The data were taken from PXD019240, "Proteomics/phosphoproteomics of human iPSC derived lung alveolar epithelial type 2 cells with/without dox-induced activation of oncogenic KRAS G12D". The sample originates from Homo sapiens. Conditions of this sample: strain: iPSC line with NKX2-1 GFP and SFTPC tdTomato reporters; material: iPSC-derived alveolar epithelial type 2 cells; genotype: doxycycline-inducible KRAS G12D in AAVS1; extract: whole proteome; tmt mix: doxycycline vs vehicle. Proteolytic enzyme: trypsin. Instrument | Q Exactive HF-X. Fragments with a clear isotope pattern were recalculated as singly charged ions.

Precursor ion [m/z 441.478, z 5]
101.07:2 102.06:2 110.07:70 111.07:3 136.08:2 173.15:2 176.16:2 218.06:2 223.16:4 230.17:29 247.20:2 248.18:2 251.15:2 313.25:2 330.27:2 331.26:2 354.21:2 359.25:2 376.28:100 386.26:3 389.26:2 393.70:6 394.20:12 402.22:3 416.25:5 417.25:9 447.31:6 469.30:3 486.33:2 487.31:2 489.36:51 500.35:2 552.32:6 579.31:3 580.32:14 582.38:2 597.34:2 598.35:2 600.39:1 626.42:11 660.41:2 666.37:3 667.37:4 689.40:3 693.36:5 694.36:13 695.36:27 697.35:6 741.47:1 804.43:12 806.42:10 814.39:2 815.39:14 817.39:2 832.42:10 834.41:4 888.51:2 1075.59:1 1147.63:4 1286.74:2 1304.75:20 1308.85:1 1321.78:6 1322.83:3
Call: QK[TMT6plex]LQLEK[TMT6plex]VTTEAK[TMT6plex]
Probability: 45%
Could also be: none
Annotation: a1+ at 101.07, imm(E) at 102.06, tag ion at 230.17, y1-NH3+ at 359.25, y1+ at 376.28, y2+ at 447.31, b2-NH3+ at 469.30, b2+ at 486.33, b3-NH3+ at 582.38, int(LEK[TMT6plex]) at 600.39, b7-H2O+ at 1308.85